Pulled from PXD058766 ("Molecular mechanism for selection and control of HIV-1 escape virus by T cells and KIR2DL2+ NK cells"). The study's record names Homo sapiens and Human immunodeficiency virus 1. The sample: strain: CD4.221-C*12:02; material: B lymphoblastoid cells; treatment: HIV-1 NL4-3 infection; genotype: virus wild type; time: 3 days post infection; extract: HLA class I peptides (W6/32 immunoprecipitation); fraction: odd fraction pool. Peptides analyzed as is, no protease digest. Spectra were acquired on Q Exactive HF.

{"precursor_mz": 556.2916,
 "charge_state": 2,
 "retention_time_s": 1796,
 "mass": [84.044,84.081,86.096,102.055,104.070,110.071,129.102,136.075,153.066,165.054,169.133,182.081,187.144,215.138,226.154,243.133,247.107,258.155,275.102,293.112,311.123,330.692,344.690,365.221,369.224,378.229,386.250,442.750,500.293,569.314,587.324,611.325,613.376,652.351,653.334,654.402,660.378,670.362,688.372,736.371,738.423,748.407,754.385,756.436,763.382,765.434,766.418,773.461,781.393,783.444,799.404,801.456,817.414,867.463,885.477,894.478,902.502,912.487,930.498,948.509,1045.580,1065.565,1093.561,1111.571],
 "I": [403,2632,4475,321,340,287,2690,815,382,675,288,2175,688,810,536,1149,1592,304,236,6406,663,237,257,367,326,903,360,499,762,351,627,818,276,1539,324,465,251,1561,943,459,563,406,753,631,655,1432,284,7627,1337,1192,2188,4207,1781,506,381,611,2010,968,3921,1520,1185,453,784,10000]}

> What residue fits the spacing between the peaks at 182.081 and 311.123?
Delta = 129.042; match: glutamate (E) (residue mass 129.043).

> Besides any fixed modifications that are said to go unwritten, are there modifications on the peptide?
None to report.

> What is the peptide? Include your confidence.
RTKNSTIEY
Probability: 99%

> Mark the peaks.
* 84.044 = Imm-E-H2O
* 84.081 = Imm-K-NH3
* 86.096 = Imm-L/I
* 102.055 = Imm-E
* 136.075 = Imm-Y
* 182.081 = y1
* 258.155 = b2
* 293.112 = y2-H2O
* 311.123 = y2
* 344.690 = b6²⁺
* 369.224 = b3-NH3
* 386.250 = b3
* 500.293 = b4
* 569.314 = b5-H2O
* 587.324 = b5
* 660.378 = a6
* 670.362 = b6-H2O
* 688.372 = b6
* 773.461 = a7
* 783.444 = b7-H2O
* 801.456 = b7
* 902.502 = a8
* 912.487 = b8-H2O
* 930.498 = b8
* 1111.571 = p

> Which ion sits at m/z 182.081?
Peak at m/z 182.081, assigned y1: the last residue (Y), charge 1+.

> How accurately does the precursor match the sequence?
Computed m/z 556.2907, giving +1.5 ppm error.